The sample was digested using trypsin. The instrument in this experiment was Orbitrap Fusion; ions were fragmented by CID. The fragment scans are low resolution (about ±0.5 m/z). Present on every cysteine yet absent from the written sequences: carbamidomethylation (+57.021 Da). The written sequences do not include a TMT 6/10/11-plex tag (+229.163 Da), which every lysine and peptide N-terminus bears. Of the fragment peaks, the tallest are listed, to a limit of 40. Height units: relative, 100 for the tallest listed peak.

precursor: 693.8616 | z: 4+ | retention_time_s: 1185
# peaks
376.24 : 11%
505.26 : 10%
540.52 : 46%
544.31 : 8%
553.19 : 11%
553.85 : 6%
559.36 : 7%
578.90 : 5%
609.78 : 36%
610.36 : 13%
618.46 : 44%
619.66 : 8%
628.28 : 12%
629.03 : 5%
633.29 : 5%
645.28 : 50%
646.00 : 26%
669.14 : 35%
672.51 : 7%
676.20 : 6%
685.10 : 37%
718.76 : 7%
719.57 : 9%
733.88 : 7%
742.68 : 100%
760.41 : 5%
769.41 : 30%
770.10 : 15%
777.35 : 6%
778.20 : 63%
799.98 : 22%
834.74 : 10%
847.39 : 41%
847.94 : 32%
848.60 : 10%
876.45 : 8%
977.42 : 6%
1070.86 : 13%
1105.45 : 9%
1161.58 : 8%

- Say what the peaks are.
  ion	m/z
y1	376.24
y2	505.26
y7^2+	540.52
b8^2+	553.19
y8^2+	618.46
y3	633.29
b10^2+	645.28
y9^2+	669.14
b11^2+	718.76
y10^2+	742.68
b5	760.41
b12^2+	769.41
y11^2+	778.20
y12^2+	834.74
b13^2+	847.39
b15^2+	977.42
b17^2+	1070.86
b8	1105.45

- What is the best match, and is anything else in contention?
  EQATTTDELAFTRPYGEQEK - 99%

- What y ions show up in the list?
  y1, y2, y3, y7, y8, y9, y10, y11 and y12.

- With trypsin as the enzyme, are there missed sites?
  Missed cleavages: none.